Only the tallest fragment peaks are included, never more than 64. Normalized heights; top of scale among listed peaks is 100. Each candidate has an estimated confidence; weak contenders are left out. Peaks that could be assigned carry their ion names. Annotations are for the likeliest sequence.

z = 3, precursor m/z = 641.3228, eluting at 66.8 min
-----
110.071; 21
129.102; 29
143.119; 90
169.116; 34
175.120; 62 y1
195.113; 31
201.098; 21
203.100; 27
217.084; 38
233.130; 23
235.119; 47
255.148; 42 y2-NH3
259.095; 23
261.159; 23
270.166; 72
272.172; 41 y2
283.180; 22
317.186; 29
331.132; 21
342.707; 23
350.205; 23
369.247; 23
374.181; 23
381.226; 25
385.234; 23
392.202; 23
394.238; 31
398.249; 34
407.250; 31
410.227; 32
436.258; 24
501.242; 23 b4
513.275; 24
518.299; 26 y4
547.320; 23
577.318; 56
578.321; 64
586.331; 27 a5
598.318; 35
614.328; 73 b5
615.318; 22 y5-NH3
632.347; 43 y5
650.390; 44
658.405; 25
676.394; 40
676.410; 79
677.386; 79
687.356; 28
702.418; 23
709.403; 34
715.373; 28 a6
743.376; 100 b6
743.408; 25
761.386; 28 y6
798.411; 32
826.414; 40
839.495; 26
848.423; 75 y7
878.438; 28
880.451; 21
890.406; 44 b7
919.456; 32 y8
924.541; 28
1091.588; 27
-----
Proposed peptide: QRDTLEM(+15.99)IASENFVPR (prob. 0.99)
PTMs: oxidation on M7
Formula: C81H132N24O28S
Precursor mass error: +5.3 ppm
Matched intensity: 29%
Backbone bonds with an ion: 11 of 15
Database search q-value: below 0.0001
Protein match: Serine hydroxymethyltransferase (glyA, Q93PM7)
Protein positions: 33-48
Precursor neutral mass: 1920.947 Da

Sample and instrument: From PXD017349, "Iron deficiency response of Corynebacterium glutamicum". Organism of origin: Corynebacterium glutamicum ATCC 13032. Conditions of this sample: strain: ATCC 13032; genotype: wild type; material: cells; medium: glucose minimal medium; time: late exponential phase; treatment: regular iron; dose: 36 µM iron. The protease used was trypsin. Measurements were performed with TripleTOF 6600 as the instrument.